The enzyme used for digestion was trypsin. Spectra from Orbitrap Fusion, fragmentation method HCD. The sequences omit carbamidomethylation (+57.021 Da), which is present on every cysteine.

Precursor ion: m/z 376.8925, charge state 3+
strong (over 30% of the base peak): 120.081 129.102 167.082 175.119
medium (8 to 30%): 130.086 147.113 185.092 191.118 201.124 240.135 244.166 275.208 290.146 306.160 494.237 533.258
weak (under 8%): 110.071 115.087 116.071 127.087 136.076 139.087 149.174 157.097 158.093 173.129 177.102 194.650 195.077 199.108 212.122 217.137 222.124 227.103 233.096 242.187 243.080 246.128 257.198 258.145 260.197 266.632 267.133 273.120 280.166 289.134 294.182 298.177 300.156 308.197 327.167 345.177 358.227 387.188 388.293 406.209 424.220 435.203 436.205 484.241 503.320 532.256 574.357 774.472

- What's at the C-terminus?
  That is lysine (K).

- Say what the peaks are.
  y1 +K = 147.113, y2 +K = 275.208, y3 +L = 388.293, y3++ = 194.650, y4 +D = 503.320, y5 +A = 574.357, y7 +SL = 774.472, b2 +EK = 258.145, y1-H2O = 129.102, y1-NH3 = 130.086, y2-H2O = 257.198, b2-H2O = 240.135, b4-H2O = 424.220

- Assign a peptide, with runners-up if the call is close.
  #1 EKPSLADLKK, 99%

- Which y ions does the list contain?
  y1, y2, y3, y4, y5 and y7.